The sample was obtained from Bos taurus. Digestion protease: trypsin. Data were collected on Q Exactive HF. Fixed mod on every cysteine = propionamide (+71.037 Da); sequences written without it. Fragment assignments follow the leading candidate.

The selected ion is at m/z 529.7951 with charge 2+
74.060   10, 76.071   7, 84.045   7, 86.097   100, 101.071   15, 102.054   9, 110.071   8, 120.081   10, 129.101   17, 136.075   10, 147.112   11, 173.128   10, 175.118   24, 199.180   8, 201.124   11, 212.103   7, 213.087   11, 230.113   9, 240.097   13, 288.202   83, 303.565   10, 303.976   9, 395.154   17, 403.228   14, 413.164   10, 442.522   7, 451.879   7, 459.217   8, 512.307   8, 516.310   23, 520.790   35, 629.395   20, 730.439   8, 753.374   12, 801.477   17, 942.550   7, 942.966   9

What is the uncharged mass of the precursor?
Result 1057.576 Da; calc: (m/z − 1.00728) × 2.

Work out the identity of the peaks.
175.118 [y1 +R]; 288.202 [y2 +L]; 403.228 [y3 +D]; 516.310 [y4 +L]; 629.395 [y5 +L]; 730.439 [y6 +T]; 801.477 [y7 +A]; 240.097 [b2-H2O]; 413.164 [b4-NH3]; 753.374 [b7-H2O]; 101.071 [a1]; 230.113 [a2]; 520.790 [prec-H2O 2+]; 74.060 [Imm-T]; 84.045 [Imm-E-H2O]; 86.097 [Imm-L/I]; 102.054 [Imm-E]

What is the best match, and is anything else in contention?
1. QEATLLDLR, near certain, 99%

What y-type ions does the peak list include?
y1, y2, y3, y4, y5, y6 and y7.

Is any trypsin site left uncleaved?
It has none.

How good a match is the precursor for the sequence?
The computed m/z is 529.7957; the error is therefore -1.1 ppm.

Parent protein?
Trafficking protein particle complex subunit 10 (TRAPPC10, A0A3Q1M4U3), residues 299 to 307.